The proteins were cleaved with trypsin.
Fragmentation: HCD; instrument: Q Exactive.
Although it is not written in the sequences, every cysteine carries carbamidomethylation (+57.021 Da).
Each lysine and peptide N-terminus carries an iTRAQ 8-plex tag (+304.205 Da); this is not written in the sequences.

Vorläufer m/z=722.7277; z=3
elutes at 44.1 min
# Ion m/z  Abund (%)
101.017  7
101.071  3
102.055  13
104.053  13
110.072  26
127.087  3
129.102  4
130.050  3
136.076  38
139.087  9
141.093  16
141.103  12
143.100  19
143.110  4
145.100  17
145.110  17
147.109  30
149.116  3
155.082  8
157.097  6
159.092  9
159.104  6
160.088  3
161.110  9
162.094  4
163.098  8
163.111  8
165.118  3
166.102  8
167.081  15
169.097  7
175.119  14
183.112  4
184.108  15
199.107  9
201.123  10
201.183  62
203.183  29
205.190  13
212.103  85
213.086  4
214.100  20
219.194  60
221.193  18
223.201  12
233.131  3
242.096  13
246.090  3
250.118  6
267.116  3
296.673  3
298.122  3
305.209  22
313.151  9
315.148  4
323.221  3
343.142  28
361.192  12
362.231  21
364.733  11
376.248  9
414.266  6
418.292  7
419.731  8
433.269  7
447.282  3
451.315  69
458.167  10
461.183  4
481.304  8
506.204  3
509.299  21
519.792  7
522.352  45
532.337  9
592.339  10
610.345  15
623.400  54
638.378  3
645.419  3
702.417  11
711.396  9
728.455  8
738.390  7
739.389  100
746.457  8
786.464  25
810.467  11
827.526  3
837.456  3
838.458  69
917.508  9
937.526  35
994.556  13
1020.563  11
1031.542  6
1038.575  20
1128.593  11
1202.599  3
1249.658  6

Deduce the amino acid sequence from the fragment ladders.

Precursor m/z 722.7277 at 3+ works out to 2165.161 Da neutral mass.

Here is the y series, read from the C-terminus and starting from water plus a proton (19.018):
y1 451.315: +432.297 = K(+304.21)
y2 522.352: +71.037 = A
y3 623.400: +101.048 = T
y4 786.464: +163.064 = Y
y5 917.508: +131.044 = M
y6 1031.542: +114.034 = N
y7 1128.593: +97.051 = P
From the final y ion to the full peptide (MH+): 1037.58 = a stretch of undetermined residues

The b-ion series, read from the N-terminus, with a start of 1.007 (one proton):
b1 362.231: +361.224 = G with the terminal +304.21
b2 509.299: +147.068 = F
b3 610.345: +101.046 = T
b4 739.389: +129.044 = E
b5 838.458: +99.069 = V
b6 937.526: +99.068 = V
b7 1038.575: +101.049 = T
b9 1249.658: +211.083 = a gap that fits N + P (order open)

Sequence matched: GFTEVVTPNMYTAK (theoretical mass 2165.165 Da).

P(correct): 99%
Fragment assignments: 739.389 [b4] | 838.458 [b5] | 451.315 [y1] | 623.400 [y3] | 522.352 [y2] | 136.076 [Y immonium] | 937.526 [b6] | 343.142 [internal-PNM] | 786.464 [y4] | 305.209 [tag ion] | 362.231 [b1] | 509.299 [b2] | 1038.575 [b7] | 610.345 [b3] | 102.055 [E immonium] | 104.053 [M immonium] | 810.467 [a5] | 1020.563 [b7-H2O] | 1128.593 [y7] | 592.339 [b3-H2O] | 711.396 [a4] | 313.151 [internal-TPN] | 917.508 [y5] | 481.304 [a2] | 1031.542 [y6] | 1249.658 [b9] | 506.204 [internal-PNMY]